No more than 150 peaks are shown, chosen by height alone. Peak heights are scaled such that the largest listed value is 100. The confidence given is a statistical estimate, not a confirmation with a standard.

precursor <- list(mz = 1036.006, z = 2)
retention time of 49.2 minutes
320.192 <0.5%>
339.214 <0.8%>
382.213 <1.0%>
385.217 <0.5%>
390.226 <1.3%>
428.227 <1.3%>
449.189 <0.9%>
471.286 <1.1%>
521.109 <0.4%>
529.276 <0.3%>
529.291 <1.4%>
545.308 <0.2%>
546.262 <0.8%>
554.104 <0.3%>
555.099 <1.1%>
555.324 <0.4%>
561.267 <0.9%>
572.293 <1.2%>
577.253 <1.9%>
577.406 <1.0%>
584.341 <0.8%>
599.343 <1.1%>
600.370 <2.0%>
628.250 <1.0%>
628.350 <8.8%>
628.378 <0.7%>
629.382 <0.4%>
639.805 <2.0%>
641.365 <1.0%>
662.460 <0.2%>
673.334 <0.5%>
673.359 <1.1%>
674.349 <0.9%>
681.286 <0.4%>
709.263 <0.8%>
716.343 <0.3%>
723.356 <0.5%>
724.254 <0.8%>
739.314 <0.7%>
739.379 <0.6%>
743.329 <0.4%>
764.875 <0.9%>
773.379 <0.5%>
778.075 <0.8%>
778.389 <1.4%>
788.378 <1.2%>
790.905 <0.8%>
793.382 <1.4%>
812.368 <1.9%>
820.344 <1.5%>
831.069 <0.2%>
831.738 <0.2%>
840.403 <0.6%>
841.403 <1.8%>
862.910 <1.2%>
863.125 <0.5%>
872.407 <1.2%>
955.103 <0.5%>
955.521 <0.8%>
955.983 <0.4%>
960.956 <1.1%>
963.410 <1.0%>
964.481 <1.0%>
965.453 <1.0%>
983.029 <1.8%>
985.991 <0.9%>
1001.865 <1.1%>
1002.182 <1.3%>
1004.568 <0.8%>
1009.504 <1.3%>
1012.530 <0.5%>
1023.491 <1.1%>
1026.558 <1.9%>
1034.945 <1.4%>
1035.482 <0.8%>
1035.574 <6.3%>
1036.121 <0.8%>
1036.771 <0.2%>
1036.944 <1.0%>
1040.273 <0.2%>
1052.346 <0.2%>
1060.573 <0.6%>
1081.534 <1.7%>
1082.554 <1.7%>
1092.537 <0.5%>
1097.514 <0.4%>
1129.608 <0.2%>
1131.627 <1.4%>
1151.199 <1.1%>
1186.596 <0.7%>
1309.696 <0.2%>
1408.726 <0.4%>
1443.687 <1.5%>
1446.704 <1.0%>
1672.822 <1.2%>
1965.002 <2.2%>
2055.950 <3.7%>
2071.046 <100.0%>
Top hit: (pyro)-QKAAFVPASESAIDTSYFR
P(correct): 0.60
Measured neutral mass: 2069.997 Da
Interpreted peaks:
* 382.213 = b_4
* 529.276 = b_5
* 572.293 = y_4
* 628.350 = b_6
* 673.334 = y_5
* 872.407 = y_16-NH3++
* 1081.534 = b_11-H2O
* 1443.687 = y_13

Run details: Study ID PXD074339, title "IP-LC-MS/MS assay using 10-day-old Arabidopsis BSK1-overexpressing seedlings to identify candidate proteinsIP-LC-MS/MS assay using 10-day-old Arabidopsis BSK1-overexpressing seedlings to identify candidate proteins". The sample was prepared from Arabidopsis thaliana. Sample details: material: seedlings; time: 10 days; extract: anti-GFP immunoprecipitation. Digestion was done with trypsin. The peptide ions were fragmented by CID; the mass spectrometer was timsTOF Pro.